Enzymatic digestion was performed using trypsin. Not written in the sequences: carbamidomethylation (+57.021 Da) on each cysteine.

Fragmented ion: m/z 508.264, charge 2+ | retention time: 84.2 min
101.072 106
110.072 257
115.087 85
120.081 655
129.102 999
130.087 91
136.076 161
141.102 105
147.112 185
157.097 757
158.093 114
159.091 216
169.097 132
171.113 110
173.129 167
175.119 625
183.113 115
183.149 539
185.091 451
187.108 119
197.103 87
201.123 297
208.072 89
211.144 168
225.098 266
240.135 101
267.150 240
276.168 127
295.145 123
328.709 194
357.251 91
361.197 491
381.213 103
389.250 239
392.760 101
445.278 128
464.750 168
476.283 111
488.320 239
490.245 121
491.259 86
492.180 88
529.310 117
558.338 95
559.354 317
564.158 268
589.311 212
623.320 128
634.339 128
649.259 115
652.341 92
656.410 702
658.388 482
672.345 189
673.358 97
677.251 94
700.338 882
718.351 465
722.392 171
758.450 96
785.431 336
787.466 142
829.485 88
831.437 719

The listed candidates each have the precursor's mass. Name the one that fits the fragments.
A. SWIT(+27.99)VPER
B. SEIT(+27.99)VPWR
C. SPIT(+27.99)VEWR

Answer: C
Number of matched b and y ions: 2 for A, 3 for B and 8 for C.

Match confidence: strong
Labelled peaks: a2+ at 157.097; y1-NH3+ at 158.093; imm. W at 159.091; y1+ at 175.119; b2+ at 185.091; y2+ at 361.197; y7++ at 464.750; y3+ at 490.245; y4+ at 589.311; y5-H2O+ at 700.338; y5+ at 718.351; y6+ at 831.437